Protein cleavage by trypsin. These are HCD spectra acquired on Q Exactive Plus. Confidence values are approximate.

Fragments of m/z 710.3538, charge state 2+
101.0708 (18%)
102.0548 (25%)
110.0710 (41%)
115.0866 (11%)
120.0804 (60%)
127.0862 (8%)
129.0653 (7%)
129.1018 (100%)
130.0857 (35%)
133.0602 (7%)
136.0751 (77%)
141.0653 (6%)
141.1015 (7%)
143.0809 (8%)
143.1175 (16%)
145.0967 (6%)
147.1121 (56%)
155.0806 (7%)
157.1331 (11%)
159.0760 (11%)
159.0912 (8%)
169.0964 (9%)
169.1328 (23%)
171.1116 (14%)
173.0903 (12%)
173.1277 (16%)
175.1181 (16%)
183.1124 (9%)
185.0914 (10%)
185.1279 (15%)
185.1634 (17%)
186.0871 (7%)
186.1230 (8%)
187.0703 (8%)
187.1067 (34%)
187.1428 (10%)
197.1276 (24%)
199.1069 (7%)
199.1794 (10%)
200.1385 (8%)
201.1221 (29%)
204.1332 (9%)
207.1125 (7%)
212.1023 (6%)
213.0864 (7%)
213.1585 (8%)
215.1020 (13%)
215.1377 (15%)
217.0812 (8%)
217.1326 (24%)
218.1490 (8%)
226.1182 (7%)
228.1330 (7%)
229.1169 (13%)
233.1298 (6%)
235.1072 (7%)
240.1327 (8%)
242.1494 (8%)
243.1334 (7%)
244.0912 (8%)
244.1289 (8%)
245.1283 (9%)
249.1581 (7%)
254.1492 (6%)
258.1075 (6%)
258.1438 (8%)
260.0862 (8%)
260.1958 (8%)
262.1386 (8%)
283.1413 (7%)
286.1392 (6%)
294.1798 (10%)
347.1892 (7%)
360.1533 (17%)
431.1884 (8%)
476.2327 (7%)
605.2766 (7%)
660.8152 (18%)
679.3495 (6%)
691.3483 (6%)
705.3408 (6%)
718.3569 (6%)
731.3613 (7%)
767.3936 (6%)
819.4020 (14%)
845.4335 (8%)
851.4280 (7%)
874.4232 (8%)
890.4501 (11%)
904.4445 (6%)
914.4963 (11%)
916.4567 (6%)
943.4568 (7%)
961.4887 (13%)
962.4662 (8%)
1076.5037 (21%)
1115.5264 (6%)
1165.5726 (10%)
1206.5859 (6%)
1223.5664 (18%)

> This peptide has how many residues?
The peptide has 13 residues.

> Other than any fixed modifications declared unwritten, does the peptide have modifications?
Yes, the peptide has deamidation on Q12.

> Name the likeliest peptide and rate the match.
VPFDAATLEEAQ[Deamidated]K
Match confidence: near certain, 98%

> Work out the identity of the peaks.
m/z 147.1121: y1 +K
m/z 347.1892: y3 +AQ[Deamidated]
m/z 476.2327: y4 +E
m/z 605.2766: y5 +E
m/z 718.3569: y6 +L
m/z 819.4020: y7 +T
m/z 890.4501: y8 +A
m/z 961.4887: y9 +A
m/z 1076.5037: y10 +D
m/z 1223.5664: y11 +F
m/z 660.8152: y12++ +P
m/z 197.1276: b2 +VP
m/z 129.1018: y1-H2O
m/z 130.0857: y1-NH3
m/z 258.1438: y2-H2O
m/z 943.4568: y9-H2O
m/z 169.1328: a2
m/z 226.1182: internal AAT-H2O
m/z 244.1289: internal AAT
m/z 258.1075: internal DAA
m/z 360.1533: internal PFD
m/z 431.1884: internal PFDA
m/z 102.0548: imm. E
m/z 120.0804: imm. F